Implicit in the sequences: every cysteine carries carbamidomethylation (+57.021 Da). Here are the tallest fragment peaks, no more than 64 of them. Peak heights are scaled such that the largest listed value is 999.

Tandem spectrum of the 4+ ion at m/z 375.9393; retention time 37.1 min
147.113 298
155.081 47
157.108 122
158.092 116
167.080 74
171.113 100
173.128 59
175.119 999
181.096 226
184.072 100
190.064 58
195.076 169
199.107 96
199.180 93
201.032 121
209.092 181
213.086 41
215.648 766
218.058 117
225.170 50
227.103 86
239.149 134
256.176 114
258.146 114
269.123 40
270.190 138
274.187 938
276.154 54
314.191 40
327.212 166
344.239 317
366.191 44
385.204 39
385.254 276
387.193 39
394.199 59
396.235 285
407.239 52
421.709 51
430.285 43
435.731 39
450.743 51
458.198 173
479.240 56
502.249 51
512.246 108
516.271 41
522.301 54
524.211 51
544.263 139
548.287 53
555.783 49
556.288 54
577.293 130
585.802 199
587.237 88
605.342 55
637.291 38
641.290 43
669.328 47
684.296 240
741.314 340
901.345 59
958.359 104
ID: RLGCGPEGERDVR
Match probability: 99%
Alternatives: none
Chemical formula: C59H101N23O21S
Error: +1.2 ppm
Backbone bonds with an ion: 6 of 12
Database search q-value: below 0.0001
Organism: Homo sapiens
Neutral mass: 1499.728 Da
Matched peaks: 157.108 is y1-H2O, 158.092 is y1-NH3, 175.119 is y1, 256.176 is y2-H2O, 270.190 is b2, 274.187 is y2, 327.212 is b3, 366.191 is y6 2+, 421.709 is y7-H2O 2+, 458.198 is int GERD, 479.240 is y8 2+, 516.271 is a5, 544.263 is b5, 684.296 is int PEGERD

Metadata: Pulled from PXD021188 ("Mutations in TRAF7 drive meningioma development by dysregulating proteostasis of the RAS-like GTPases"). The sample originates from Homo sapiens. Tryptic digests of meningeal cells; about 3 µg peptides on an Ultimate 3000 RSLCnano with in-house C18 column and 140 min gradient, coupled to a Q Exactive HF; data-dependent top-16 acquisition, positive mode, HCD. Recorded for this sample: material: primary meningeal cells; extract: tryptic digest, total proteome. Protease for the digest: trypsin. Run on Q Exactive HF.